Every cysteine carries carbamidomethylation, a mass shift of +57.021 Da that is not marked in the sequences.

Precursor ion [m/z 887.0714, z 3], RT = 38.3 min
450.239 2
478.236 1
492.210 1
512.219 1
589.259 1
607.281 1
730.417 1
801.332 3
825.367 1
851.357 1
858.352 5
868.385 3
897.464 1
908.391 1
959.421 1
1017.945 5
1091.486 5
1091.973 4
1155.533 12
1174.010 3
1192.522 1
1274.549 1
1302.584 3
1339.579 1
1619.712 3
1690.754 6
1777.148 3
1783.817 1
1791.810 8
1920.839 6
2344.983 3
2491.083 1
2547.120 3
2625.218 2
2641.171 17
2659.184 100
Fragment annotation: 801.332 y7 | 858.352 y8 +G | 1155.533 y11 +PTV | 1302.584 y12 +F | 1619.712 y15 +STE | 1690.754 y16 +A | 1791.810 y17 +T | 1920.839 y18 +Q[+0.9840] | 1017.945 y19²⁺ +N | 1091.486 y20²⁺ +F | 478.236 b5 | 868.385 b8 +FNQ[+0.9840] | 607.281 b6-H2O | 851.357 b8-NH3 | 1339.579 b13-H2O | 1783.817 b17-H2O | 450.239 a5 | 2659.184 precursor | 492.210 int. FNQ[+0.9840]T
Best hit: LGGSYFNQ[+0.9840]TASTEFPTVGGHDAMDR (prob. 70%); else LGGSYFN[+0.9840]QTASTEFPTVGGHDAMDR (prob. 20%)
Positional isomers that this scan does not fully resolve.

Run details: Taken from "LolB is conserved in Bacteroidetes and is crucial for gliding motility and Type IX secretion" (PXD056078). The sample is from Flavobacterium johnsoniae. Proteolysis: trypsin. Instrument of acquisition: timsTOF Pro.